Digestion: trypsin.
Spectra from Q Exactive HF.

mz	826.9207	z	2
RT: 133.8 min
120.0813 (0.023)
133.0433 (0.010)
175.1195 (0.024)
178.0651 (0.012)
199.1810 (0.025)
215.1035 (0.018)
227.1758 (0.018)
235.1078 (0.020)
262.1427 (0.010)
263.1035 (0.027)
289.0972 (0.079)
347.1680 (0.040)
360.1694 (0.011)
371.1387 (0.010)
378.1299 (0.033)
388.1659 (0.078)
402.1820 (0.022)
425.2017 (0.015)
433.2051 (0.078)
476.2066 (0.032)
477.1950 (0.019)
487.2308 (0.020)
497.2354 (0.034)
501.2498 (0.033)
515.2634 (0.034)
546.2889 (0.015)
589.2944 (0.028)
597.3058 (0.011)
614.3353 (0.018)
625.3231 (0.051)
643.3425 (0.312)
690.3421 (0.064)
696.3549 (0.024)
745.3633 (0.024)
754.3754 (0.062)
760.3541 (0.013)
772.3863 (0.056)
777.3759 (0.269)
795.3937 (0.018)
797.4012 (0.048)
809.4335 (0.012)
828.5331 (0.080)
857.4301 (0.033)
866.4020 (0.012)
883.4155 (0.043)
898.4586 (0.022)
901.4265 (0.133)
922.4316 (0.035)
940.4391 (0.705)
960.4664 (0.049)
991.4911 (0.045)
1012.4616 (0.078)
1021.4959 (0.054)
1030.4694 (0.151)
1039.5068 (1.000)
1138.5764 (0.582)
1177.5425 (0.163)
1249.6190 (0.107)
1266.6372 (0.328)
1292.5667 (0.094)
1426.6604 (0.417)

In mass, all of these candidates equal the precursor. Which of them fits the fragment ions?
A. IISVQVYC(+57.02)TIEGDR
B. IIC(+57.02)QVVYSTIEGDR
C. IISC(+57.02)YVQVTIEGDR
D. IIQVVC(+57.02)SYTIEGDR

Best fit: B
Count of matched b and y ions: 7 for A, 14 for B, 7 for C and 8 for D.

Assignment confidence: firm, 99%
Peak annotations:
- 175.1195: y1
- 347.1680: y3
- 476.2066: y4
- 589.2944: y5
- 690.3421: y6
- 777.3759: y7
- 940.4391: y8
- 1039.5068: y9
- 1138.5764: y10
- 1266.6372: y11
- 1426.6604: y12
- 227.1758: b2
- 515.2634: b4
- 614.3353: b5
- 760.3541: y7-NH3
- 922.4316: y8-H2O
- 1021.4959: y9-H2O
- 1249.6190: y11-NH3
- 597.3058: b5-NH3
- 199.1810: a2
- 289.0972: internal C(+57.02)Q
- 388.1659: internal C(+57.02)QV
- 402.1820: internal IC(+57.02)Q
- 487.2308: internal C(+57.02)QVV
- 501.2498: internal IC(+57.02)QV
- 133.0433: immonium C(cam)
Probably co-isolated: VDFDFEEEPLGNDK (2+), giving b2 215.1035, y2 262.1427, y4 433.2051, b4 477.1950, y5 546.2889, y6 643.3425, y7 772.3863, y8 901.4265, y9 1030.4694, y10 1177.5425, y11 1292.5667